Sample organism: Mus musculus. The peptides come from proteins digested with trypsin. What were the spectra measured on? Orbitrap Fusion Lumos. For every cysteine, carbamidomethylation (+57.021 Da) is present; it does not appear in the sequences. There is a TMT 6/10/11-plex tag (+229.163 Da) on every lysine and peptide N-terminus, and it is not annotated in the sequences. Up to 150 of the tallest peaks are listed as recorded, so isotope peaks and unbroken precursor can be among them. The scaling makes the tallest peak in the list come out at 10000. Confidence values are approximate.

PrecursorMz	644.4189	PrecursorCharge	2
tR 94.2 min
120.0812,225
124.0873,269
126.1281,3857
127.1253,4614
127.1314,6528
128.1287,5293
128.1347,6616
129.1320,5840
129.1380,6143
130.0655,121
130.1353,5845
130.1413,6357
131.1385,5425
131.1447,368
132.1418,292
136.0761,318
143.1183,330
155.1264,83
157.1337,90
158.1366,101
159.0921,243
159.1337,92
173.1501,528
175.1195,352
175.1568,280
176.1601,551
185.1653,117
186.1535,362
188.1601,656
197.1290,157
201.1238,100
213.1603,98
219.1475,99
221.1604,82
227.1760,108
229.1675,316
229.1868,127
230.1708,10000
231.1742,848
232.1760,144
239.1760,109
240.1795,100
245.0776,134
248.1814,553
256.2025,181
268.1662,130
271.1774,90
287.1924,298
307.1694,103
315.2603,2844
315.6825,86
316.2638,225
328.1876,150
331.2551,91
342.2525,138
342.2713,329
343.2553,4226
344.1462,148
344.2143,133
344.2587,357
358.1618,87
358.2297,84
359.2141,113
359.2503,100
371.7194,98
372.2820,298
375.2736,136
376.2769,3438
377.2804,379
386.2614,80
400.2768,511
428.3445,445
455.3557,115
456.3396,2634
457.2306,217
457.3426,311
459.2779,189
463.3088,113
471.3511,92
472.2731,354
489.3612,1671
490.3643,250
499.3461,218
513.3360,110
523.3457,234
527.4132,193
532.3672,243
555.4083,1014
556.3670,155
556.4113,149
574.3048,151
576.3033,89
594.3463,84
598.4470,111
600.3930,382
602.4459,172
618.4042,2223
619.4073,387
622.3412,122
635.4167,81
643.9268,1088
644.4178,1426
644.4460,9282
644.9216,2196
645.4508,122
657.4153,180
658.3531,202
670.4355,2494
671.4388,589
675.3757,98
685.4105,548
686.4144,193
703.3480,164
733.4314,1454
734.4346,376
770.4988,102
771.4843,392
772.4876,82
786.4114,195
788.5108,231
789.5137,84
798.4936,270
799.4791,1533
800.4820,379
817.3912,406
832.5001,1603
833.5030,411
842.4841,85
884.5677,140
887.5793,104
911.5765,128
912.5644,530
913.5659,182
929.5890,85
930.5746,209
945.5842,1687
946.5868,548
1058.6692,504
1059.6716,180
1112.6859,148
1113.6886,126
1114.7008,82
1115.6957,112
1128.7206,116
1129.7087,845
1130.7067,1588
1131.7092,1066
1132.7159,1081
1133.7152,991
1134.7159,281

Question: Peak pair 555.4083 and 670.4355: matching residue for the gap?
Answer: Measured gap 115.0272 versus residue mass 115.0269: a match to aspartate (D).

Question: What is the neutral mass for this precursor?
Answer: 1286.823 Da, which is the difference m/z − 1.00728 multiplied by 2.

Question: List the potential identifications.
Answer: IIVDELK (0.99)

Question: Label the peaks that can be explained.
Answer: 376.2769 y(1) +K | 489.3612 y(2) +L | 618.4042 y(3) +E | 733.4314 y(4) +D | 832.5001 y(5) +V | 945.5842 y(6) +I | 343.2553 b(1) +I | 456.3396 b(2) +I | 555.4083 b(3) +V | 670.4355 b(4) +D | 799.4791 b(5) +E | 912.5644 b(6) +L | 359.2503 y(1)-NH3 | 471.3511 y(2)-H2O | 600.3930 y(3)-H2O | 315.2603 a(1) | 428.3445 a(2) | 527.4132 a(3) | 771.4843 a(5) | 884.5677 a(6) | 635.4167 prec-H2O 2+ | 644.4178 prec 2+ | 185.1653 int(IV-CO) | 213.1603 int(IV) | 245.0776 int(DE) | 328.1876 int(IVD) | 344.1462 int(VDE) | 358.1618 int(DEL) | 457.2306 int(IVDE) | 230.1708 tag ion | 126.1281 reporter ion | 127.1253 reporter ion | 127.1314 reporter ion | 128.1287 reporter ion | 128.1347 reporter ion | 129.1320 reporter ion | 129.1380 reporter ion | 130.1353 reporter ion | 130.1413 reporter ion | 131.1385 reporter ion | 131.1447 reporter ion | 132.1418 reporter ion M+1 | 231.1742 tag ion M+1 | 232.1760 tag ion M+2 | 316.2638 a(1) M+1 | 344.2587 b(1) M+1 | 377.2804 y(1) M+1 | 457.3426 b(2) M+1 | 490.3643 y(2) M+1 | 556.4113 b(3) M+1 | 619.4073 y(3) M+1 | 644.9216 prec 2+ M+1 | 671.4388 b(4) M+1 | 734.4346 y(4) M+1 | 772.4876 a(5) M+1 | 800.4820 b(5) M+1 | 833.5030 y(5) M+1 | 913.5659 b(6) M+1 | 946.5868 y(6) M+1

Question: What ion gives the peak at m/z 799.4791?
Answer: The m/z 799.4791 peak is b(5), meaning the first 5 residues (IIVDE), charge 1+.